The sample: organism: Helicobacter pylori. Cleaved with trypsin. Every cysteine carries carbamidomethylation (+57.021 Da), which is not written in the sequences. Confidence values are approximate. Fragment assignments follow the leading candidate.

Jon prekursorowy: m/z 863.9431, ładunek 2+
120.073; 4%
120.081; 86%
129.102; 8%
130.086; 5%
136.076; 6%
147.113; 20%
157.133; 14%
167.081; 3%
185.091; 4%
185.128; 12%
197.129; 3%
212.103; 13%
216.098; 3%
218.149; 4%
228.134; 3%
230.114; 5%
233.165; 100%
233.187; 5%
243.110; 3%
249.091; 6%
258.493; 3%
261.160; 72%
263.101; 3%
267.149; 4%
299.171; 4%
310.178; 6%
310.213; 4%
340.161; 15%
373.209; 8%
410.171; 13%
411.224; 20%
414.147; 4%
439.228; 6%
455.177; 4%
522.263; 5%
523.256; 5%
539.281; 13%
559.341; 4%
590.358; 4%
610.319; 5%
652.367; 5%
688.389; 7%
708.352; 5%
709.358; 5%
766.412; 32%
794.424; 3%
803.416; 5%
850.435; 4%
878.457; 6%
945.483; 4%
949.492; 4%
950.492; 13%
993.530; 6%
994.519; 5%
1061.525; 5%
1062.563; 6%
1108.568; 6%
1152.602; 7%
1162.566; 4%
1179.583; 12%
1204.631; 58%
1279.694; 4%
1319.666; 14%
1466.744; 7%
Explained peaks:
y1: 147.113
y2: 310.178
y3: 411.224
y4: 539.281
y5: 652.367
y6: 766.412
y8: 993.530
y10: 1204.631
y11: 1319.666
y12: 1466.744
b2: 261.160
b4: 523.256
y1-H2O: 129.102
y1-NH3: 130.086
y4-NH3: 522.263
a2: 233.165
internal-PN: 212.103
internal-QV: 228.134
internal-QT: 230.114
internal-NQ: 243.110
internal-FD: 263.101
internal-PNQ: 340.161
internal-FFD: 410.171
internal-PNQV: 439.228
imm(F): 120.081
imm(Y): 136.076
Candidate peptides: {"LFFDPNQVNLQTYK": "almost certain, 99%"}
PTMs: none; Elemental formula: C81H119N19O23; Monoisotopic mass: 1725.8726 Da; Precursor mass error: -0.6 ppm; Intensity explained: 72%; Cleavages seen: 10 of 13; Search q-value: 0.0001; Source protein: Aminopeptidase HP_1037 (HP_1037, O25681); Position in protein: 85-98; Neutral mass: 1725.872 Da; Stretches of unproven order: L1-F2, P5-N6, Q7-V8